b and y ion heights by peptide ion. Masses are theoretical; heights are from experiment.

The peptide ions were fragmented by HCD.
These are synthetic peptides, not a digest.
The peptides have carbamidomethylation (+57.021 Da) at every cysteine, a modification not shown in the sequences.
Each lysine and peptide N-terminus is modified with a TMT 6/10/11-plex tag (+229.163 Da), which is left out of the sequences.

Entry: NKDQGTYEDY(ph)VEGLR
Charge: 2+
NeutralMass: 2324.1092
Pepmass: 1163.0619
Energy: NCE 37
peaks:
175.119, 719 y1;
288.203, 150 y2;
344.213, 220 b1;
345.224, 909 y3;
474.267, 140 y4;
573.336, 110 y5;
633.348, 60 b7++;
697.869, 100 b8++;
701.471, 190 b2;
755.383, 500 b9++;
816.365, 629 y6;
816.498, 999 b3;
876.898, 170 b10++;
926.432, 110 b11++;
931.392, 160 y7;
944.557, 210 b4;
991.459, 50 y14++;
1001.578, 110 b5;
1076.006, 80 b14++;
1102.626, 80 b6;
1223.498, 110 y9;
1265.689, 70 b7;
1381.567, 130 y11;
1394.732, 80 b8;
1509.759, 380 b9;
1624.653, 70 y13
$$$$

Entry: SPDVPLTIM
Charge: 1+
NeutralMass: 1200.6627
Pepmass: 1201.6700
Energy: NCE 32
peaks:
317.202, 150 b1;
529.282, 999 b3;
574.327, 110 y5;
628.350, 579 b4;
673.395, 10 y6;
725.403, 70 b5;
838.487, 150 b6;
885.475, 40 y8;
939.535, 170 b7;
1052.619, 100 b8
$$$$

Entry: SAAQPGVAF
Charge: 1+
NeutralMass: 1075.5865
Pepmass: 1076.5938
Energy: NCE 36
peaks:
237.123, 30 y2;
317.202, 220 b1;
388.239, 490 b2;
459.276, 959 b3;
490.266, 80 y5;
587.335, 999 b4;
684.388, 40 b5;
741.409, 270 b6;
840.478, 130 b7;
911.515, 40 b8
$$$$

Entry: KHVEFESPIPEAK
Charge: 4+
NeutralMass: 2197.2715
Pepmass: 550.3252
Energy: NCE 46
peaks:
242.167, 10 b2+++;
294.218, 70 b1++;
318.204, 60 b4+++;
337.208, 140 y4++;
362.747, 629 b2++;
376.276, 270 y1;
412.281, 430 b3++;
447.313, 689 y2;
476.803, 999 b4++;
550.337, 360 b5++;
576.355, 490 y3;
587.428, 120 b1;
614.858, 440 b6++;
658.374, 160 b7++;
673.408, 490 y4;
706.901, 20 b8++;
724.487, 70 b2;
823.555, 30 b3;
952.598, 40 b4;
1099.666, 10 b5;
1228.709, 10 b6
$$$$

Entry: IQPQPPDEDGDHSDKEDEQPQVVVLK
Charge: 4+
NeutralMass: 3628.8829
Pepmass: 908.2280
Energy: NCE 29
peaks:
343.254, 240 b1;
344.252, 20 y4++;
376.276, 569 y1;
471.313, 639 b2;
489.360, 779 y2;
506.342, 150 y7++;
568.366, 30 b3;
588.428, 899 y3;
687.497, 999 y4;
696.424, 739 b4;
706.688, 30 b15+++;
737.079, 20 y15+++;
749.703, 60 b16+++;
779.870, 90 b12++;
786.565, 509 y5;
788.045, 290 b17+++;
794.429, 30 y17+++;
823.386, 30 b13++;
831.059, 180 b18+++;
873.745, 819 b19+++;
880.900, 70 b14++;
906.096, 130 b20+++;
914.624, 110 y6;
935.556, 50 y12++;
948.782, 579 b21+++;
978.829, 150 y22+++;
981.805, 260 b22+++;
993.070, 30 y13++;
1005.557, 170 b7;
1011.676, 470 y7;
1014.828, 110 b23+++;
1036.586, 120 y14++;
1059.529, 40 b15++;
1105.115, 30 y15++;
1124.050, 60 b16++;
1134.599, 50 b8;
1139.735, 30 y8;
1181.564, 100 b17++;
1191.139, 40 y17++;
1246.085, 160 b18++;
1249.626, 220 b9;
1268.778, 40 y9;
1310.114, 390 b19++;
1421.675, 190 b11;
1422.670, 140 b21++
$$$$

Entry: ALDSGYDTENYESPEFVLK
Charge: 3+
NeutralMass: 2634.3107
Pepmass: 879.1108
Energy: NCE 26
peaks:
376.276, 589 y1;
481.300, 749 y6++;
489.360, 899 y2;
524.816, 240 y7++;
529.318, 90 b3;
588.428, 450 y3;
673.372, 120 b5;
735.497, 330 y4;
836.435, 360 b6;
864.539, 70 y5;
951.462, 260 b7;
961.592, 999 y6;
1048.624, 470 y7;
1052.510, 160 b8;
1177.667, 210 y8;
1181.552, 210 b9;
1295.595, 240 b10;
1458.659, 60 b11;
1587.701, 90 b12;
1674.733, 70 b13
$$$$

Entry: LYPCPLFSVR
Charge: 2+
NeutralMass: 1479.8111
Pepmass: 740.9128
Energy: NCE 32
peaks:
175.119, 290 y1;
274.187, 30 y2;
343.254, 749 b1;
361.219, 40 y3;
488.258, 20 y8++;
506.318, 669 b2;
508.288, 20 y4;
569.789, 30 y9++;
718.425, 170 y6;
763.401, 270 b4;
878.455, 40 y7;
973.538, 140 b6;
975.508, 999 y8;
1120.606, 80 b7;
1138.571, 619 y9;
1207.638, 70 b8;
1306.707, 80 b9
$$$$

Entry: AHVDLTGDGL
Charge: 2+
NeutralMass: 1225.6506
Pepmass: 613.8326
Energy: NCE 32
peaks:
132.102, 128 y1;
189.123, 340 y2;
301.207, 128 b1;
304.150, 85 y3;
361.172, 64 y4;
383.226, 829 b5++;
433.750, 489 b6++;
438.266, 595 b2;
519.775, 935 b8++;
537.335, 404 b3;
548.285, 531 b9++;
575.304, 21 y6;
652.362, 999 b4;
765.446, 383 b5;
866.493, 170 b6;
923.515, 64 b7;
1038.542, 85 b8;
1095.563, 64 b9
$$$$

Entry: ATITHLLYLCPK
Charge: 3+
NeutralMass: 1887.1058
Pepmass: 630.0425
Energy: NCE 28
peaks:
237.168, 20 y2++;
317.183, 70 y3++;
376.276, 100 y1;
377.226, 729 b5++;
433.768, 999 b6++;
455.257, 20 y5++;
473.328, 839 y2;
490.311, 959 b7++;
515.339, 20 b3;
568.341, 10 y7++;
571.842, 819 b8++;
616.387, 90 b4;
628.384, 310 b9++;
633.359, 490 y3;
708.400, 180 b10++;
746.443, 240 y4;
753.446, 70 b5;
866.530, 30 b6;
909.507, 190 y5;
979.614, 10 b7;
1022.591, 80 y6;
1135.675, 10 y7
$$$$

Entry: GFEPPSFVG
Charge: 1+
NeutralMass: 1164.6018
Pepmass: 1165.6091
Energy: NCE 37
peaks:
175.108, 40 y2;
287.192, 470 b1;
434.260, 649 b2;
506.261, 120 y5;
563.303, 999 b3;
603.314, 649 y6;
660.355, 260 b4;
844.440, 130 b6;
991.509, 50 b7
$$$$